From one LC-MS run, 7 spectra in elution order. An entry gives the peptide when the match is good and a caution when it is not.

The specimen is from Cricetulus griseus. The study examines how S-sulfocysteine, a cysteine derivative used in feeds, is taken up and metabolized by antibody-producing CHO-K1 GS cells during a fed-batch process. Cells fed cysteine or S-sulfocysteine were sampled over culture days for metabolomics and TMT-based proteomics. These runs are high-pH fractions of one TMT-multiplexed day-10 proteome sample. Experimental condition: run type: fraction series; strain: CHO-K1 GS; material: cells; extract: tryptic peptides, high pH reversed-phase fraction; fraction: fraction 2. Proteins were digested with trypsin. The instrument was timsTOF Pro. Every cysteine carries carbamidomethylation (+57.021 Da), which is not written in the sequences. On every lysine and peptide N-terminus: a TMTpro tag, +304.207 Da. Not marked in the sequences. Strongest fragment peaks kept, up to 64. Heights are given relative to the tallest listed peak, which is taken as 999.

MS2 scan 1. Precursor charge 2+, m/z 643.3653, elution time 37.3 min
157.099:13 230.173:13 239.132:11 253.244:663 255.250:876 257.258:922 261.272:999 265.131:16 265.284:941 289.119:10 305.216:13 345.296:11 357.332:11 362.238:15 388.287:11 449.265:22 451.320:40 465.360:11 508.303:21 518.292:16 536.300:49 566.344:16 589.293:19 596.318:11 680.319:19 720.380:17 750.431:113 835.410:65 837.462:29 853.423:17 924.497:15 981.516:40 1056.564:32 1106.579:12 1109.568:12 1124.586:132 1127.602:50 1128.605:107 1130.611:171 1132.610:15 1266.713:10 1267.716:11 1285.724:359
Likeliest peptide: GSSPSDK, good
Molecular formula: C42[13C]14H94N10[15N]4O19
Monoisotopic mass: 1284.7171 Da
Backbone bonds with an ion: 5 of 6
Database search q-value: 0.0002
Peak annotations: 305.216 cleaved tag; 362.238 b1+; 449.265 b2+; 451.320 y1+; 508.303 a3+; 518.292 b3-H2O+; 536.300 b3+; 566.344 y2+; 720.380 b5+; 750.431 y4+; 835.410 b6+; 837.462 y5+; 924.497 y6+; 1285.724 precursor+

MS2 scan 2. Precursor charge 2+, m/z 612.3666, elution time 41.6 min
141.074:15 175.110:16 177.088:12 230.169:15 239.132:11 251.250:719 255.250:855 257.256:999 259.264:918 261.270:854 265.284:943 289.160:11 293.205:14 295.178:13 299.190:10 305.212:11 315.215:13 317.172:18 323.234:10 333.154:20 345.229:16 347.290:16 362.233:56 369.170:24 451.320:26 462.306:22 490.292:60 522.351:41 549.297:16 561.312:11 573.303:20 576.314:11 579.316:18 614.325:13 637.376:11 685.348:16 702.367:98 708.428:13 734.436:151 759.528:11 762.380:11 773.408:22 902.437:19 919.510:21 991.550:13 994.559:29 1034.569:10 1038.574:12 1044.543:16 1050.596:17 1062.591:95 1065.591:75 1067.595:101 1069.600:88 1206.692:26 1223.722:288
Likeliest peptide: AGGPDAK, good
Molecular formula: C41[13C]14H92N10[15N]4O16
Monoisotopic mass: 1222.7167 Da
Backbone bonds with an ion: 4 of 6
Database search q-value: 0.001
Peak annotations: 305.212 cleaved tag; 451.320 y1+; 462.306 a3+; 490.292 b3+; 522.351 y2+; 637.376 y3+; 702.367 b5+; 734.436 y4+; 773.408 b6+; 1223.722 precursor+

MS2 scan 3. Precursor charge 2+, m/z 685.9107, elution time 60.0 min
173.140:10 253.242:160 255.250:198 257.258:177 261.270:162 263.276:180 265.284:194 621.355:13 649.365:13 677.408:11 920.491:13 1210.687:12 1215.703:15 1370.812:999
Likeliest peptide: QSEGLTK, tentative
Peak annotations: 621.355 a3+; 677.408 precursor-NH3++; 920.491 b6+; 1370.812 precursor+

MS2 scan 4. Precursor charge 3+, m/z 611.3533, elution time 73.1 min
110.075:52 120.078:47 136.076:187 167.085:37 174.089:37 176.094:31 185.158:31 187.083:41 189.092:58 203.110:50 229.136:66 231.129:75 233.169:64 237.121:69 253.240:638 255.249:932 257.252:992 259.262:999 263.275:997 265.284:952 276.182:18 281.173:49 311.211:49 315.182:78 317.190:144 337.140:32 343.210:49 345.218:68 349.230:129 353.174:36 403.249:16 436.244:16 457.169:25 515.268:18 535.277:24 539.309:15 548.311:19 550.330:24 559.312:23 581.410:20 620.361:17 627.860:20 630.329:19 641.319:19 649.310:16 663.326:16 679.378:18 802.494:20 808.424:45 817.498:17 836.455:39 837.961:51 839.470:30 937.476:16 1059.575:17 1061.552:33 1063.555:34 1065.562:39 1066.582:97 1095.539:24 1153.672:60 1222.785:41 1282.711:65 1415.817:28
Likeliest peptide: KASEEEYVIR, good
Molecular formula: C69[13C]14H136N16[15N]4O25
Monoisotopic mass: 1831.0337 Da
Backbone bonds with an ion: 5 of 9
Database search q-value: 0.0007
Peak annotations: 136.076 immonium Y; 550.330 y4+; 679.378 y5+; 808.424 y6+; 937.476 y7+; 1095.539 y9+; 1153.672 b5+; 1282.711 b6+

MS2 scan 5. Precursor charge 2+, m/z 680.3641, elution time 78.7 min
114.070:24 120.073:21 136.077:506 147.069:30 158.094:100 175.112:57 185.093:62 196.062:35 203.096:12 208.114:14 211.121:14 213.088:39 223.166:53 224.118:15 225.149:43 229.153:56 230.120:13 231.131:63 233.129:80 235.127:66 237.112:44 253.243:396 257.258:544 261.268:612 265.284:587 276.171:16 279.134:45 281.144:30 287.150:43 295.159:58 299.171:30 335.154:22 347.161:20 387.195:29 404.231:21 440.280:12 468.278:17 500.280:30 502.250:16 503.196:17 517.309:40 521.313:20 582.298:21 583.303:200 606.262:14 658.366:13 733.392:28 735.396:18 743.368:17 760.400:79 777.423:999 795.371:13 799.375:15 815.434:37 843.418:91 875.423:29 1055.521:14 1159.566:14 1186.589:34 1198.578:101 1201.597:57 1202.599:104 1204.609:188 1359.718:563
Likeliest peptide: YDPYLQTR, good
Molecular formula: C56[13C]7H95N13[15N]2O18
Monoisotopic mass: 1358.7155 Da
Backbone bonds with an ion: 5 of 7
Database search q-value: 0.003
From protein: Elongator complex protein 3 (Elp3, G3I6L2)
Protein positions: 151-158
Peak annotations: 136.077 immonium Y; 158.094 y1-NH3+; 276.171 y2+; 387.195 y3-NH3+; 404.231 y3+; 440.280 a1+; 468.278 b1+; 500.280 y4-NH3+; 517.309 y4+; 583.303 b2+; 760.400 y6-NH3+; 777.423 y6+; 843.418 b4+; 875.423 y7-NH3+; 1359.718 precursor+

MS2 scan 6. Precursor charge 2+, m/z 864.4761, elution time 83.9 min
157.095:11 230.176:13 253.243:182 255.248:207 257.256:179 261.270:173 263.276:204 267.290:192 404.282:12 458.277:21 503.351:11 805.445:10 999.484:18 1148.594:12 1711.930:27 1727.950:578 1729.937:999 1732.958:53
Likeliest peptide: SSPMVQVDEK, tentative
Peak annotations: 1148.594 b8+; 1727.950 precursor+

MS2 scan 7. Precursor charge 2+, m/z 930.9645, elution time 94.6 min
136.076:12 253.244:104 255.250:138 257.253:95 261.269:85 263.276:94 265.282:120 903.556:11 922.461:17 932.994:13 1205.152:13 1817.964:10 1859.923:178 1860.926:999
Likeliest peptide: FYEQMNGPVTAGSR, tentative
Peak annotations: 136.076 immonium Y; 922.461 precursor-NH3++; 1860.926 precursor+